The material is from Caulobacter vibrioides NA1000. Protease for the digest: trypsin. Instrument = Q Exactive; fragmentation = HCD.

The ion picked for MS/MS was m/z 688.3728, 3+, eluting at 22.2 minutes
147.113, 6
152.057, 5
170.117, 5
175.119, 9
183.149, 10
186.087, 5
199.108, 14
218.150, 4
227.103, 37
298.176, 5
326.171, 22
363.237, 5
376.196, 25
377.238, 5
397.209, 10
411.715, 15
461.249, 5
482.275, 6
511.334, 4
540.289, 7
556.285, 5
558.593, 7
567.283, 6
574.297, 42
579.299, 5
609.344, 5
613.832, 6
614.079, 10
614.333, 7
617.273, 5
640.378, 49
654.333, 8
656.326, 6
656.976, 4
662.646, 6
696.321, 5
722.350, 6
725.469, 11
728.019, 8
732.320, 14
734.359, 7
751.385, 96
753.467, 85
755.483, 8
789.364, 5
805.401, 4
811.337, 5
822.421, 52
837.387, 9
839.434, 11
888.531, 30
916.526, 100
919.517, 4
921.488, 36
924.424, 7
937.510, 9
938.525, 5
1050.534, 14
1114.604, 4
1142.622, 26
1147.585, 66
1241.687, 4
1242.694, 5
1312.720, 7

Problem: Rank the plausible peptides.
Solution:
#1 GRIIAELYPEVAPNHVER - 99%

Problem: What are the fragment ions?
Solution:
y(1)	175.119
internal-PE-CO	199.108
internal-PE	227.103
internal-PEV	326.171
y(6) 2+	376.196
b(7) 2+	377.238
internal-PEVA	397.209
y(7) 2+	411.715
y(8) 2+	461.249
b(5)	511.334
y(4)	540.289
y(10) 2+	574.297
b(6)	640.378
y(5)	654.333
a(7)	725.469
y(6)-NH3	734.359
y(6)	751.385
b(7)	753.467
y(7)-NH3	805.401
y(7)	822.421
a(8)	888.531
b(8)	916.526
y(8)	921.488
y(9)	1050.534
b(10)	1142.622
y(10)	1147.585
b(11)	1241.687
b(11) M+1	1242.694
b(12)	1312.720